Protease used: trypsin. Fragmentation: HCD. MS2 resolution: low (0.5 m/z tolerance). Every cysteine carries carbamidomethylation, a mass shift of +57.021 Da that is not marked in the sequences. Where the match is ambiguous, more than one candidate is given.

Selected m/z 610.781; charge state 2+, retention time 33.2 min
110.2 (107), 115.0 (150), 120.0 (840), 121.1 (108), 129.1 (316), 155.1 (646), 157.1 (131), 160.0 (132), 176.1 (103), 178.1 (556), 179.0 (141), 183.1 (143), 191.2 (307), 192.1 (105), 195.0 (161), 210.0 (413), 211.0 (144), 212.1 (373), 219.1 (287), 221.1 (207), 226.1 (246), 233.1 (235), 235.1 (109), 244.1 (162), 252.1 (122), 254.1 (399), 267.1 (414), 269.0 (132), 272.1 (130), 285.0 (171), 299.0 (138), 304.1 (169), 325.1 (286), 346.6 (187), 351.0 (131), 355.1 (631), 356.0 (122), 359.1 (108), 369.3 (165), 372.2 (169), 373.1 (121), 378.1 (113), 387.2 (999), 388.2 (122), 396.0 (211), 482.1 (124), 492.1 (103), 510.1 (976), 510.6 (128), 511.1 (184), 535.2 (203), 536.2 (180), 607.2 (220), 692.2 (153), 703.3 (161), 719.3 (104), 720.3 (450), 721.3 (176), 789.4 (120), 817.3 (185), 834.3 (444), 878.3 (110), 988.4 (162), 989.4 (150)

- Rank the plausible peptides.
  HEENPINPGVD (0.99)

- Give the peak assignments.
  y2 = 233.1, b2 = 267.1, y3-H2O = 272.1, b3-H2O = 378.1, y4 = 387.2, y4 13C = 388.2, b3 = 396.0, a4 = 482.1, b4-H2O = 492.1, b4 = 510.1, b5 = 607.2, a6 = 692.2, b6-NH3 = 703.3, b6 = 720.3, b6 13C = 721.3, b7-NH3 = 817.3, b7 = 834.3, b9 = 988.4